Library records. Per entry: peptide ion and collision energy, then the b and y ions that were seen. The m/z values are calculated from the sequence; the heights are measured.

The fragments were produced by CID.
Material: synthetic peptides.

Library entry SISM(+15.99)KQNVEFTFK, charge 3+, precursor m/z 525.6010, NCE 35
201.123|60 = b2 / 395.229|10 = y3 / 403.197|20 = b7++ / 452.731|70 = b8++ / 517.253|40 = b9++ / 542.297|30 = y4 / 570.806|10 = y9++ / 644.324|30 = y10++ /
671.340|100 = y5 / 687.840|999 = y11++ / 770.408|20 = y6 / 805.387|10 = b7

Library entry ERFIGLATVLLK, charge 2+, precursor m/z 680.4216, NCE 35
260.197|150 = y2 / 286.151|40 = b2 / 373.281|110 = y3 / 433.219|20 = b3 / 444.751|70 = b8++ / 472.349|70 = y4 / 494.285|70 = b9++ / 537.850|10 = y10++ /
546.303|50 = b4 / 550.827|60 = b10++ / 573.397|70 = y5 / 603.325|10 = b5 / 607.369|30 = b11++ / 615.900|999 = y11++ / 644.434|90 = y6 / 716.409|90 = b6 /
757.518|20 = y7 / 787.446|110 = b7 / 814.540|110 = y8 / 888.494|170 = b8 / 927.624|50 = y9 / 987.562|579 = b9 / 1074.692|140 = y10 / 1100.646|769 = b10 /
1213.730|490 = b11

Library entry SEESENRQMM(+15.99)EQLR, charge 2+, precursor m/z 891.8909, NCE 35
416.262|250 = y3 / 611.295|500 = y9++ / 719.332|749 = y11++ / 783.854|999 = y12++

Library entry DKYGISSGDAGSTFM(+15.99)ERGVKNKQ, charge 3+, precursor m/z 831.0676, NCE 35
244.129|30 = b2 / 275.171|20 = y2 / 389.214|90 = y3 / 407.193|100 = b3 / 415.254|20 = y7++ / 462.209|20 = b9++ / 464.214|30 = b4 / 517.309|40 = y4 /
577.298|170 = b5 / 616.378|20 = y5 / 620.278|10 = b13++ / 664.330|50 = b6 / 673.399|30 = y6 / 677.351|20 = y11++ / 693.812|20 = b14++ / 720.867|20 = y12++ /
749.378|80 = y13++ / 751.362|70 = b7 / 767.330|80 = b15++ / 784.896|390 = y14++ / 808.384|60 = b8 / 842.410|30 = y15++ / 870.920|170 = y16++ / 909.902|30 = b17++ /
914.436|290 = y17++ / 923.411|110 = b9 / 938.413|40 = b18++ / 958.543|999 = y8 / 987.947|30 = b19++ / 994.448|30 = b10 / 1014.494|160 = y19++ / 1043.005|739 = y20++ /
1051.469|140 = b11 / 1105.578|20 = y9 / 1109.016|40 = b21++ / 1124.537|869 = y21++ / 1138.501|10 = b12 / 1173.063|80 = b22++ / 1188.584|10 = y22++ / 1568.785|10 = y14

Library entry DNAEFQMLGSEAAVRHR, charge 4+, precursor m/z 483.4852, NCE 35
175.119|10 = y1 / 213.466|10 = y5+++ / 230.077|30 = b2 / 301.114|10 = b3 / 328.177|10 = y9+++ / 355.214|30 = y6++ / 365.872|150 = y10+++ / 409.552|110 = y11+++ /
419.736|30 = y7++ / 430.157|40 = b4 / 452.238|50 = y12+++ / 463.252|90 = y8++ / 468.279|20 = y3 / 491.762|999 = y9++ / 501.261|110 = y13+++ / 544.275|40 = y14+++ /
548.305|270 = y10++ / 567.347|30 = y4 / 567.955|320 = y15+++ / 577.225|50 = b5 / 605.969|20 = y16+++ / 613.825|320 = y11++ / 638.385|10 = y5 / 705.284|110 = b6 /
751.388|10 = y13++ / 836.324|250 = b7 / 838.464|40 = y7

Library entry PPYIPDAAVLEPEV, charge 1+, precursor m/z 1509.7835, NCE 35
471.260|110 = b4 / 568.313|20 = b5 / 683.340|180 = b6 / 754.377|60 = b7 / 825.414|100 = b8 / 827.451|20 = y8 / 924.483|250 = b9 / 1037.567|200 = b10 /
1039.531|80 = y10 / 1152.615|10 = y11 / 1166.609|999 = b11 / 1392.705|110 = b13 / 1412.731|20 = y13

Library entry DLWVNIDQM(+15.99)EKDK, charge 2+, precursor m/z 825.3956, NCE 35
262.140|42 = y2 / 390.235|83 = y3 / 415.198|416 = b3 / 514.266|208 = b4 / 519.277|42 = y4 / 568.766|83 = y9++ / 618.300|291 = y10++ / 628.309|166 = b5 /
666.313|83 = y5 / 711.340|833 = y11++ / 741.393|333 = b6 / 767.882|624 = y12++ / 794.371|666 = y6 / 856.420|125 = b7 / 909.398|666 = y7 / 1022.482|291 = y8 /
1136.525|999 = y9 / 1235.594|458 = y10 / 1260.557|83 = b10 / 1388.651|42 = b11 / 1503.678|208 = b12

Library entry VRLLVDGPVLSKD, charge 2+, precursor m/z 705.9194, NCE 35
256.177|15 = b2 / 262.140|106 = y2 / 329.692|30 = y6++ / 349.172|151 = y3 / 369.261|30 = b3 / 377.235|45 = b7++ / 425.761|61 = b8++ / 462.256|121 = y4 /
475.295|30 = b9++ / 482.345|91 = b4 / 531.837|30 = b10++ / 561.324|15 = y5 / 575.353|61 = b11++ / 581.413|166 = b5 / 639.401|379 = b12++ / 656.385|45 = y12++ /
658.377|61 = y6 / 696.440|999 = b6 / 715.398|500 = y7 / 753.462|91 = b7 / 830.425|106 = y8 / 850.515|30 = b8 / 929.494|45 = y9 / 949.583|454 = b9 /
1062.667|711 = b10 / 1149.699|484 = b11 / 1155.662|45 = y11

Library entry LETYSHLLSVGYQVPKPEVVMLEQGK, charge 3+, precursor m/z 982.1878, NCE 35
332.193|51 = y3 / 344.182|31 = b3 / 461.235|51 = y4 / 479.256|21 = b8++ / 507.245|21 = b4 / 516.773|21 = y9++ / 522.772|21 = b9++ / 565.300|41 = y10++ /
572.306|31 = b10++ / 574.320|62 = y5 / 594.277|21 = b5 / 600.817|31 = b11++ / 629.347|51 = y11++ / 677.874|319 = y12++ / 682.348|21 = b12++ / 705.360|93 = y6 /
727.408|93 = y13++ / 731.336|144 = b6 / 746.378|51 = b13++ / 791.437|51 = y14++ / 795.912|72 = b14++ / 804.428|103 = y7 / 844.420|391 = b7 / 872.969|62 = y15++ /
901.479|433 = y16++ / 903.497|155 = y8 / 908.486|51 = b16++ / 951.014|319 = y17++ / 957.504|402 = b8 / 994.530|340 = y18++ / 1021.533|41 = b18++ / 1032.539|31 = y9 /
1044.536|103 = b9 / 1051.072|999 = y19++ / 1071.068|41 = b19++ / 1107.614|608 = y20++ / 1120.602|41 = b20++ / 1129.592|608 = y10 / 1143.604|165 = b10 / 1176.143|443 = y21++ /
1186.122|41 = b21++ / 1200.626|113 = b11 / 1219.659|340 = y22++ / 1242.664|31 = b22++ / 1257.687|62 = y11 / 1301.191|113 = y23++ / 1307.185|155 = b23++ / 1351.715|258 = y24++ /
1354.740|844 = y12 / 1363.689|124 = b12 / 1371.215|113 = b24++ / 1399.725|51 = b25++ / 1416.236|31 = y25++ / 1453.808|82 = y13 / 1491.748|134 = b13 / 1590.816|453 = b14 /
1801.952|21 = y16

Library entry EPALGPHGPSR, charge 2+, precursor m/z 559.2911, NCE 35
175.119|100 = y1 / 227.103|90 = b2 / 262.151|30 = y2 / 277.146|40 = y5++ / 298.140|100 = b3 / 325.672|60 = y6++ / 351.682|10 = b7++ / 354.183|180 = y7++ /
359.204|190 = y3 / 411.224|390 = b4 / 416.225|579 = y4 / 428.719|50 = b9++ / 446.243|759 = y9++ / 468.245|130 = b5 / 472.235|80 = b10++ / 494.770|999 = y10++ /
553.284|70 = y5 / 565.298|10 = b6 / 650.337|380 = y6 / 702.357|140 = b7 / 707.358|769 = y7 / 759.378|30 = b8 / 820.442|160 = y8 / 856.431|20 = b9 /
891.480|100 = y9 / 943.463|70 = b10 / 988.532|50 = y10

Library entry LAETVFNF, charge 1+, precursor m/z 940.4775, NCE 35
280.129|33 = y2 / 314.171|110 = b3 / 415.219|110 = b4 / 427.198|176 = y3 / 514.287|999 = b5 / 526.266|154 = y4 / 627.314|220 = y5 / 661.356|604 = b6 /
756.356|187 = y6 / 775.398|790 = b7 / 827.393|11 = y7

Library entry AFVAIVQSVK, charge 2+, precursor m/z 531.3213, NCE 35
219.113|529 = b2 / 246.181|80 = y2 / 280.674|30 = y5++ / 318.181|539 = b3 / 333.213|400 = y3 / 337.216|20 = y6++ / 372.734|120 = y7++ / 389.218|549 = b4 /
422.269|430 = y8++ / 461.272|509 = y4 / 495.803|260 = y9++ / 502.302|679 = b5 / 560.340|869 = y5 / 601.371|519 = b6 / 673.424|989 = y6 / 729.429|360 = b7 /
744.461|999 = y7 / 816.461|150 = b8 / 843.530|719 = y8 / 915.530|130 = b9